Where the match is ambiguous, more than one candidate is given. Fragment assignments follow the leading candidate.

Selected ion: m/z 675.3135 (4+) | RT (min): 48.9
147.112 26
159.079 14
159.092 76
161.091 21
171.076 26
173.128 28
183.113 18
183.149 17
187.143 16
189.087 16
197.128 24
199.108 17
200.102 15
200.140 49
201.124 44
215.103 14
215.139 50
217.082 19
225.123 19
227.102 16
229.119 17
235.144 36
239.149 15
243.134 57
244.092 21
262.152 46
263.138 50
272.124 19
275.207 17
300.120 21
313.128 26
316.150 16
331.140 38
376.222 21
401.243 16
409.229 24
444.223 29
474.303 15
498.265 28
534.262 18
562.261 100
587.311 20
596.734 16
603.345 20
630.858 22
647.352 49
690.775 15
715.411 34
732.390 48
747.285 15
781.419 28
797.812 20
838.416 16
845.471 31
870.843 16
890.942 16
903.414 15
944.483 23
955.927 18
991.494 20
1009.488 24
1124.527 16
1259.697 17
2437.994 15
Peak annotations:
147.11 → y1
275.21 → y2
474.30 → y4
603.35 → y5
732.39 → y6
845.47 → y7
189.09 → b2
690.78 → b12++
870.84 → b15++
171.08 → b2-H2O
300.12 → b3-H2O
747.29 → b13-H2O++
797.81 → b14-H2O++
161.09 → a2
Sequence: TSEADYKDMHDSMTQLIEEAQKK
Probability correct: 90%
Alternative assignments: none found
PTMs: none
Elemental formula: C112H180N30O43S2
Calculated monoisotopic mass: 2697.2262 Da
Error: -0.5 ppm
Share of listed intensity explained: 18%
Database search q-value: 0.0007
Species: Madurella mycetomatis
Precursor neutral mass: 2697.225 Da

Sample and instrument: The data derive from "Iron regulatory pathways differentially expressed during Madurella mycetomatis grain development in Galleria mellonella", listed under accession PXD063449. Sample: Madurella mycetomatis. Recorded for this sample: strain: MM55; material: mycelia; treatment: iron limitation; time: 7 days; medium: iron-deplete yeast nitrogen base with glucose and glutamine, pH 6.5; extract: SDS lysate, FASP tryptic digest. The digest was prepared with trypsin. Instrument and fragmentation method: Q Exactive, HCD.